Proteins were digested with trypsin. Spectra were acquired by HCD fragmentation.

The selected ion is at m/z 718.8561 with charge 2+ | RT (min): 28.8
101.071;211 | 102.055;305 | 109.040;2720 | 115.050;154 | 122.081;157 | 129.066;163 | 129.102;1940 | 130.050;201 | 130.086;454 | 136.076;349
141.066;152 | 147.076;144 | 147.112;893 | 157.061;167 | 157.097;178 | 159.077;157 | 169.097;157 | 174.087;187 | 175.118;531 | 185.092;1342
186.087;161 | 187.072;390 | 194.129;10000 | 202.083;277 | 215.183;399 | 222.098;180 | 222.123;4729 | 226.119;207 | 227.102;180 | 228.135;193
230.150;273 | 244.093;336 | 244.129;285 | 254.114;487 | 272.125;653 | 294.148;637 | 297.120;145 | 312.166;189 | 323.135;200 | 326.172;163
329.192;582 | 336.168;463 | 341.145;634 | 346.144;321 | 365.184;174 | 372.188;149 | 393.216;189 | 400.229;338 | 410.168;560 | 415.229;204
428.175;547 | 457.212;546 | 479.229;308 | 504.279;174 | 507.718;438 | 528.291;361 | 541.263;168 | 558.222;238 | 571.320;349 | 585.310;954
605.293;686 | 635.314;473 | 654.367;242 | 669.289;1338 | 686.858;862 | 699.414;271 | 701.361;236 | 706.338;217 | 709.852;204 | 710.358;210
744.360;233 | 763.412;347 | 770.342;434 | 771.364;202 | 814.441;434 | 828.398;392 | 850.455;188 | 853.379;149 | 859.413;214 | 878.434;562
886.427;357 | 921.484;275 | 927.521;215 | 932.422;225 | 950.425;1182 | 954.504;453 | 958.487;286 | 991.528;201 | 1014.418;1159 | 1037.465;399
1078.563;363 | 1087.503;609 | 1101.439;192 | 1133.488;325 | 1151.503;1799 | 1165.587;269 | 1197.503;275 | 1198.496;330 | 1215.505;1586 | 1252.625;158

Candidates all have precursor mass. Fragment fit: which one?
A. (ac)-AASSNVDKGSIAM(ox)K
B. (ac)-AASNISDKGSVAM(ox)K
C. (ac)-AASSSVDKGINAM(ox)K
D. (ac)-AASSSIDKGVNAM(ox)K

Answer: D

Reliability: almost certain
Fragment ions:
147.112: y1 +K
294.148: y2 +M(ox)
365.184: y3 +A
479.229: y4 +N
635.314: y6 +GV
763.412: y7 +K
878.434: y8 +D
991.528: y9 +I
1078.563: y10 +S
1165.587: y11 +S
1252.625: y12 +S
185.092: b2 +(ac)-AA
272.125: b3 +S
859.413: b9
958.487: b10 +V
129.102: y1-H2O
130.086: y1-NH3
230.150: y2-CH4SO
415.229: y4-CH4SO
571.320: y6-CH4SO
699.414: y7-CH4SO
814.441: y8-CH4SO
927.521: y9-CH4SO
254.114: b3-H2O
341.145: b4-H2O
428.175: b5-H2O
541.263: b6-H2O
157.097: a2
244.129: a3
686.858: precursor-CH4SO++
709.852: precursor-H2O++
710.358: precursor-H2O++ M+1